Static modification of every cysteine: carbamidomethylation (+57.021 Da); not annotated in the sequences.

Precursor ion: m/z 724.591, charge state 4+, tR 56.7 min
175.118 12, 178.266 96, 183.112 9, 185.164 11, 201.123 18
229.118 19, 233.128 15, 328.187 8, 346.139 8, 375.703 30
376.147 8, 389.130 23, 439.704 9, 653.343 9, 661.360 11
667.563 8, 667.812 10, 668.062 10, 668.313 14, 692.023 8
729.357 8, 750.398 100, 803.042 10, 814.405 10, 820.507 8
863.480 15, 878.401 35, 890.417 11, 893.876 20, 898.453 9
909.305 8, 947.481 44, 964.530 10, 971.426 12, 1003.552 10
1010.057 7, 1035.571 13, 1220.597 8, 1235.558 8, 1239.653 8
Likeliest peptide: LDPYDSSEDDKEYVGFATLPNQVHR [90%]
Elemental formula: C127H187N33O45
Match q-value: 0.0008
Stretches of unproven order: L1-D2, P3-Y4, D5-V14, G15-F16, N21-H24
Annotation: y1 (175.118) | a2 (201.123) | b2 (229.118) | y6++ (375.703) | internal-DPY (376.147) | y5 (653.343) | y12-NH3++ (661.360) | y23++++ (667.563) | y23++++ 13C (667.812) | y23++++ 13C2 (668.062) | y23++++ 13C3 (668.313) | y6 (750.398) | y21+++ (803.042) | y7 (863.480) | y8 (964.530) | y9 (1035.571) | y11 (1239.653)

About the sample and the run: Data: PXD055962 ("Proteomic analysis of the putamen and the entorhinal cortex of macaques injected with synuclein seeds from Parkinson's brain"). Sample conditions: organism: Papio (baboon). Proteins were subjected to digestion with trypsin. MS/MS on Orbitrap Fusion Lumos, fragmentation by HCD.